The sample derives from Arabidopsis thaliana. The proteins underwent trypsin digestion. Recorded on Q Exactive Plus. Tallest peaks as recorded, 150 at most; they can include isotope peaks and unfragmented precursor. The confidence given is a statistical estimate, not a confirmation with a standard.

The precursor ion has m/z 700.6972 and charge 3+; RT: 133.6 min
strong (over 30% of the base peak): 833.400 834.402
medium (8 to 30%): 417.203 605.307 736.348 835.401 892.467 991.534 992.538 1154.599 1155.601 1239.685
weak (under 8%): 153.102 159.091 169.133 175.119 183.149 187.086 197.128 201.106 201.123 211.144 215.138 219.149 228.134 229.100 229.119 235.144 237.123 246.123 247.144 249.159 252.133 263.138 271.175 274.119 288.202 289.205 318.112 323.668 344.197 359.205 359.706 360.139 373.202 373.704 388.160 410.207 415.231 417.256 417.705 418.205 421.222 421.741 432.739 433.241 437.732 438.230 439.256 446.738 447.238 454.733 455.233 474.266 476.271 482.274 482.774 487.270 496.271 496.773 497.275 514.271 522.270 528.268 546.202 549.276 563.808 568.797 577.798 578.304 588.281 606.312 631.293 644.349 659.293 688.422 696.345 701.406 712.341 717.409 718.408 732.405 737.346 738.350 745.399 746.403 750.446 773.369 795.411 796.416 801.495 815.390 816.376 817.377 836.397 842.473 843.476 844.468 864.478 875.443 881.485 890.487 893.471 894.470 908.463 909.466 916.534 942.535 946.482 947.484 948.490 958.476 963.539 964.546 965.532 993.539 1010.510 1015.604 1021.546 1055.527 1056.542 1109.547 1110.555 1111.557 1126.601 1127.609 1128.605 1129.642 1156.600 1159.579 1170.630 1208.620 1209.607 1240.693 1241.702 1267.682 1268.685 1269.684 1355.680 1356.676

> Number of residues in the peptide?
The peptide is 17 residues long.

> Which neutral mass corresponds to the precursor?
Applying (m/z − 1.00728) × 3 yields 2099.070 Da.

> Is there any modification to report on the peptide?
None.

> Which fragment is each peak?
y1 +R = 175.12, y2 +L = 288.20, y4 +GE = 474.27, y5 +M = 605.31, y6 +M = 736.35, y7 +P = 833.40, y7^2 = 417.20, y8 +I = 946.48, y9 +Y = 1109.55, y10 +V = 1208.62, y11 +F = 1355.68, b3 +TYR = 421.22, b4 +Q = 549.28, b5^2 +P = 323.67, b6 +V = 745.40, b6^2 = 373.20, b7 +F = 892.47, b7^2 = 446.74, b8 +V = 991.53, b8^2 = 496.27, b9 +Y = 1154.60, b9^2 = 577.80, b10 +I = 1267.68, y2-NH3 = 271.18, y5-NH3 = 588.28, y7-H2O = 815.39, y7-NH3 = 816.38, b7-NH3 = 875.44, b7-H2O^2 = 437.73, b8-H2O^2 = 487.27, b9-H2O^2 = 568.80, a2 = 237.12, a6 = 717.41, a8 = 963.54, a9 = 1126.60, a10 = 1239.69, internal PV-CO = 169.13, internal IP-CO = 183.15, internal PV = 197.13, internal PM-CO = 201.11, internal IP = 211.14, internal VF-CO = 219.15, internal PM = 229.10, internal VY-CO = 235.14, internal VF = 247.14, internal VY = 263.14, internal MGE = 318.11, internal PVF = 344.20, internal PMM = 360.14, internal FVY = 410.21, internal PMMGE = 546.20, internal PMMGEL = 659.29, y2 13C = 289.21, b6^2 13C = 373.70, y7^2 13C = 417.71, y7^2 13C2 = 418.21, b7-H2O^2 13C = 438.23, b7^2 13C = 447.24, b8^2 13C = 496.77, b8^2 13C2 = 497.28, b9^2 13C = 578.30, y5 13C = 606.31, a6 13C = 718.41, y6 13C = 737.35, y6 13C2 = 738.35, b6 13C = 746.40, y7-NH3 13C = 817.38, y7 13C = 834.40, y7 13C2 = 835.40, b7 13C = 893.47, b7 13C2 = 894.47, y8 13C = 947.48, y8 13C2 = 948.49, a8 13C = 964.55, b8 13C = 992.54, b8 13C2 = 993.54, y9 13C = 1110.56, y9 13C2 = 1111.56, a9 13C = 1127.61, a9 13C2 = 1128.61, b9 13C = 1155.60, b9 13C2 = 1156.60, a10 13C = 1240.69, a10 13C2 = 1241.70, b10 13C = 1268.69, b10 13C2 = 1269.68, y11 13C = 1356.68

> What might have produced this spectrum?
TYRQPVFVYIPMMGELR, almost certain, 99%

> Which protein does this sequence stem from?
Acetyl-CoA carboxylase 1 (ACC1, Q38970), residues 1987 to 2003 (other genes whose proteins hold it: 8).

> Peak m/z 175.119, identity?
At m/z 175.119 the ion is y1, which denotes the last residue (R), charge 1+.